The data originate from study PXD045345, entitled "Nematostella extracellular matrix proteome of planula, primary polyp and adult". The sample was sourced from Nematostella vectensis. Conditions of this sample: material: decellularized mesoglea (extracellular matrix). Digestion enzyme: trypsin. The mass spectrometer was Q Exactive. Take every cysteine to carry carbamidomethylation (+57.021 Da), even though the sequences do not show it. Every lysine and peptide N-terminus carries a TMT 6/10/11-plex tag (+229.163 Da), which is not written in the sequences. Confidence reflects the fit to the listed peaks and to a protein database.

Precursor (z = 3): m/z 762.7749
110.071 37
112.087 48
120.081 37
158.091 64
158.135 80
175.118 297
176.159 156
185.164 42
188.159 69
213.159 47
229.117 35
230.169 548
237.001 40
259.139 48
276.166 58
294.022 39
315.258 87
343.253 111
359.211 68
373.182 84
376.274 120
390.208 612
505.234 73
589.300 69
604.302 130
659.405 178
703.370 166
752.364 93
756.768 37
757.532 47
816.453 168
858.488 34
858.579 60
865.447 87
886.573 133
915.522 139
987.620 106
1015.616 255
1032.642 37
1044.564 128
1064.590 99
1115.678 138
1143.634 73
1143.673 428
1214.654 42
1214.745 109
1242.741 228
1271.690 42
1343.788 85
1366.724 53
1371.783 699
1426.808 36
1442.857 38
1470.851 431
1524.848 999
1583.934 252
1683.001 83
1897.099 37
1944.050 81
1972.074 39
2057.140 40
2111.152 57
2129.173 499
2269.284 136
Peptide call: LGKEEQVEVLVVDNTR
Certainty: very strong
Formula: C94[13C]8H174N24[15N]2O32
Theoretical neutral mass: 2285.2997 Da
Share of listed intensity explained: 67%
Bonds covered: 14 of 15
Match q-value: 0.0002
Protein: methylmalonyl-CoA mutase (NEMVEDRAFT_v1g238314, A7RHJ6)
Protein positions: 541-556
Species: Nematostella vectensis
Precursor neutral mass: 2285.303 Da
Stretches of unproven order: G2-K3
Ions assigned: 1371.783 (b8), 390.208 (y3), 230.169 (whole tag), 1470.851 (b9), 1143.673 (b6), 175.118 (y1), 1015.616 (b5), 1583.934 (b10), 1242.741 (b7), 816.453 (y7), 703.370 (y6), 915.522 (y8), 1115.678 (a6), 886.573 (b4), 604.302 (y5), 1044.564 (y9), 343.253 (b1), 1214.745 (a7), 987.620 (a5), 315.258 (a1), 1343.788 (a8), 373.182 (y3-NH3), 1683.001 (b11), 1944.050 (y15), 1143.634 (y10), 505.234 (y4), 158.091 (y1-NH3), 858.579 (a4), 276.166 (y2), 259.139 (y2-NH3), 112.087 (imm R-NH3), 757.532 (b3), 213.159 (internal VL), 185.164 (internal VL-CO), 1271.690 (y11), 1442.857 (a9), 1897.099 (b13), 756.768 (precursor-H2O(3+)), 229.117 (internal VE)